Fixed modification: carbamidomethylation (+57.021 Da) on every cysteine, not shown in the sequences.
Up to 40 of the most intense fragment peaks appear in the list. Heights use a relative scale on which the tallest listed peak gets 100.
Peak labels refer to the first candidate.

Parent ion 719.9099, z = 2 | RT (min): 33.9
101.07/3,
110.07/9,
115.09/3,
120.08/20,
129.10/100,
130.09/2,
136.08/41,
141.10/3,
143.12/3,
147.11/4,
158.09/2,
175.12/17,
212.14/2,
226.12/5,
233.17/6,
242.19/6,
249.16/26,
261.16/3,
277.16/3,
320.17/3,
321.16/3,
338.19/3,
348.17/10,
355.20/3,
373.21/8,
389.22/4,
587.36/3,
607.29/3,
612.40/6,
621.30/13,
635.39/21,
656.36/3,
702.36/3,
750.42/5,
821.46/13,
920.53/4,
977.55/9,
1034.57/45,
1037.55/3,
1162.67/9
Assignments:
136.08 imm Y
158.09 y_1-NH3
175.12 y_1
242.19 internal LK
249.16 a_2
277.16 b_2
320.17 y_2-H2O
321.16 y_2-NH3
338.19 y_2
635.39 y_5
750.42 y_6
821.46 y_7
920.53 y_8
977.55 y_9
1034.57 y_10
1162.67 y_11
Best match: YLKGGVADALLYR [0.99]
Mods: none
Elemental formula: C67H107N17O18
Error: +5.0 ppm
Explained intensity: 49%
Bond coverage: 9 of 12
Protein: Cytochrome c oxidase subunit 7A2, mitochondrial (COX7A2, P14406)
Species: Homo sapiens
Stretches of unproven order: Y1-L2, A9-L11

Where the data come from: Organism of origin: Homo sapiens. Sample details: clinical group: histologically normal; time: adult; material: B cells; extract: basic reversed-phase peptide fractionation; method: basic reversed-phase fractionation, LTQ Orbitrap Velos; fraction: 13. Fragmentation method: HCD.